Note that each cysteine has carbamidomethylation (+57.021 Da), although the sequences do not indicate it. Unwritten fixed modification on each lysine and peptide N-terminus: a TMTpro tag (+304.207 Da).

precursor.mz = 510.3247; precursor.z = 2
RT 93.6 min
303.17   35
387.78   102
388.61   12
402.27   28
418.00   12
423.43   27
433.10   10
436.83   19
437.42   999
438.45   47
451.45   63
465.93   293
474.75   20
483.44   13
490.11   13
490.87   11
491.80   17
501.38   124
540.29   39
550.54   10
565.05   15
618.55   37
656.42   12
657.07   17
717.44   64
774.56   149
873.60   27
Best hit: ITVVGVGA, very strong
Matched intensity: 15%
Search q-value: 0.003
Species: Mus musculus
Observed mass: 1018.635 Da
Specificity: one end was not made by the enzyme
Stretches of unproven order: I1-V3, G7-A8
Interpreted peaks: 303.17 = y4, 402.27 = y5, 618.55 = b3, 717.44 = b4, 774.56 = b5, 873.60 = b6

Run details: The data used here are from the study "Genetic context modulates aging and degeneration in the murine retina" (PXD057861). This sample is of Mus musculus origin. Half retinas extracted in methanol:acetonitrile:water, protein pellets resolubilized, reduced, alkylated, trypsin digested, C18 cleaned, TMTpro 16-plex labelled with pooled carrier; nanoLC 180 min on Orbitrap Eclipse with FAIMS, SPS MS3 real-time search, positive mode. Experimental condition: material: retina; mixed conditions: nine mouse strains at 4, 12 and 18 months, both sexes, plus pooled carrier channel. The proteins were cleaved with trypsin. Instrument: Orbitrap Eclipse (fragmentation by CID). Fragments were measured at unit resolution, so match them within 0.5 m/z.